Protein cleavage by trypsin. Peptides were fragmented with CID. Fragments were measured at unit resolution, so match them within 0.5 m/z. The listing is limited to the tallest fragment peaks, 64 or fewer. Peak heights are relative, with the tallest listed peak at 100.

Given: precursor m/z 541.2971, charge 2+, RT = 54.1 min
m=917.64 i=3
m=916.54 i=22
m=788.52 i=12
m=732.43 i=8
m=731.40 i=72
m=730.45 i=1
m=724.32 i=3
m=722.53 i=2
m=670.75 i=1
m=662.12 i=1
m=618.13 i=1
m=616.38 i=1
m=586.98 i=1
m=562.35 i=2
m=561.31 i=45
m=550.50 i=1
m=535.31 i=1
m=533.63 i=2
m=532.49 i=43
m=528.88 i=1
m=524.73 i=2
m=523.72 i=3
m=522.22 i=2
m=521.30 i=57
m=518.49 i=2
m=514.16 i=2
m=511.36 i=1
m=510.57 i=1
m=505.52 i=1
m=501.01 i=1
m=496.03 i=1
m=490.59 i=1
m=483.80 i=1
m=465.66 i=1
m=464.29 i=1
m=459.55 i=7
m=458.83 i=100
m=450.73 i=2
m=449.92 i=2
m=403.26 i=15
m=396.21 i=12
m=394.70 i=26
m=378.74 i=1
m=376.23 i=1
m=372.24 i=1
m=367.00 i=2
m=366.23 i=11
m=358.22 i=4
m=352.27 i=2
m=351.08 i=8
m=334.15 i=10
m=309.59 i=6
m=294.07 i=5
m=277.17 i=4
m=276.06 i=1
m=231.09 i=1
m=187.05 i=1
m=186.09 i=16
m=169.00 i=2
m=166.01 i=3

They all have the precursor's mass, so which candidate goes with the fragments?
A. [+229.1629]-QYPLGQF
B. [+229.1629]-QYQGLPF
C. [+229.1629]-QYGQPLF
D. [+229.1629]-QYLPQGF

The answer is A.

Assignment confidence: secure, 99%
Fragment ions: 166.01 is y1, 277.17 is y2-NH3, 294.07 is y2, 334.15 is y3-NH3, 351.08 is y3, 352.27 is y3 iso1, 358.22 is b1, 521.30 is b2, 522.22 is b2 iso1, 532.49 is precursor-H2O++, 561.31 is y5, 562.35 is y5 iso1, 724.32 is y6, 731.40 is b4, 732.43 is b4 iso1, 788.52 is b5, 916.54 is b6, 917.64 is b6 iso1